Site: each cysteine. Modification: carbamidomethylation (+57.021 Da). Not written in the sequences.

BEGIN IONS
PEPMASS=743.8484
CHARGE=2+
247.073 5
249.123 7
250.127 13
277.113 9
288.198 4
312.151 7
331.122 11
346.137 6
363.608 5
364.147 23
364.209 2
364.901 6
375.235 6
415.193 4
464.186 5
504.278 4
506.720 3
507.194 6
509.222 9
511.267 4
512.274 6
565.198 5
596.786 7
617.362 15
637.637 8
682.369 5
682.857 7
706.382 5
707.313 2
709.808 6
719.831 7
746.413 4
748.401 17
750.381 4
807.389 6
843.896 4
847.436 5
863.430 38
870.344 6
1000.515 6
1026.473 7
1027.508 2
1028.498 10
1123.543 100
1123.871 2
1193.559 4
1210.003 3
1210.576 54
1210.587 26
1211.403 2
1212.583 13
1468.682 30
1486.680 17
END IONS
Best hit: [+26.0157]-SYSPYDMLESIR
Estimated confidence: 75%
Precursor neutral mass: 1485.682 Da
Peaks accounted for: [(247.07, "internal DM"), (249.12, "a2"), (277.11, "b2"), (288.20, "y2"), (346.14, "b3-H2O"), (364.15, "b3"), (375.24, "y3"), (504.28, "y4"), (596.79, "y10-H2O^2+"), (617.36, "y5"), (748.40, "y6"), (863.43, "y7"), (870.34, "b7"), (1123.54, "y9"), (1193.56, "y10-NH3"), (1210.58, "y10"), (1486.68, "precursor")]

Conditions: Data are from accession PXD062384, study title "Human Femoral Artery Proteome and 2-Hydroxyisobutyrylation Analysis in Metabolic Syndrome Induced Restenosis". Biological source: Homo sapiens. Digestion enzyme: trypsin. The instrument used was timsTOF Pro. Charge deconvolution was applied to those fragments whose charge was readable.